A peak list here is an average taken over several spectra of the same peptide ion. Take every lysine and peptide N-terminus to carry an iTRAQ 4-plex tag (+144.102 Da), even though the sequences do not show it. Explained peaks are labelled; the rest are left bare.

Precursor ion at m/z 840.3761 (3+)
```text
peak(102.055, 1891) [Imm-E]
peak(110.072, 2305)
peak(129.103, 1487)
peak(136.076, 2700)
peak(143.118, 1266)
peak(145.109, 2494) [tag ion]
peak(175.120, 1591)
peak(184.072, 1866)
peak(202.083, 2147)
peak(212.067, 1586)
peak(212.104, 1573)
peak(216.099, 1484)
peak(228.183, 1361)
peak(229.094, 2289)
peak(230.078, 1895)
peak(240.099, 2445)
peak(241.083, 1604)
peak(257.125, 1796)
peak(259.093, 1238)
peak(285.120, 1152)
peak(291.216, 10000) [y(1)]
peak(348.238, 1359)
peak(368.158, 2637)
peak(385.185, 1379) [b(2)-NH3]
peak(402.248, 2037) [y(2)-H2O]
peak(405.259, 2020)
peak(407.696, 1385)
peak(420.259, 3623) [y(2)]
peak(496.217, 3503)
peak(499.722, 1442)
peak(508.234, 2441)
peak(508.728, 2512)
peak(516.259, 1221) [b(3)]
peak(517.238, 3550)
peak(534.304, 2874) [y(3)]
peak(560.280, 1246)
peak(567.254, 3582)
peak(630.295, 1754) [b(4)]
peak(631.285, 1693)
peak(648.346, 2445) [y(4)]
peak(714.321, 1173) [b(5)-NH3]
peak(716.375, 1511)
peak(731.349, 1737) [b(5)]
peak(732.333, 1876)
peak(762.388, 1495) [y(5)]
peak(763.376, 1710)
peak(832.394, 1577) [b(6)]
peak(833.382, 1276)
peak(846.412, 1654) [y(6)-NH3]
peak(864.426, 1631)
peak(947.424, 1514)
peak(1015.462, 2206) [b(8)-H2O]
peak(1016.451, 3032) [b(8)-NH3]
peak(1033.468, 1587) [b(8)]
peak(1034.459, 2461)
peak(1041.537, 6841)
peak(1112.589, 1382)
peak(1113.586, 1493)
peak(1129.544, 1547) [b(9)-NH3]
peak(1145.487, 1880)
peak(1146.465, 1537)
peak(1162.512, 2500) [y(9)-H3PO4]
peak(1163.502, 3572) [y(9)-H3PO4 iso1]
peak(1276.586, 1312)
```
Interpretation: EQNNTTNSLIDS(ph)DTNNNEK [70%] or EQNNTTNSLIDSDT(ph)NNNEK [30%]
The doubt is over which residue is modified.

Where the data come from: The sample was obtained from Plasmodium falciparum. Ion dissociation was performed by HCD.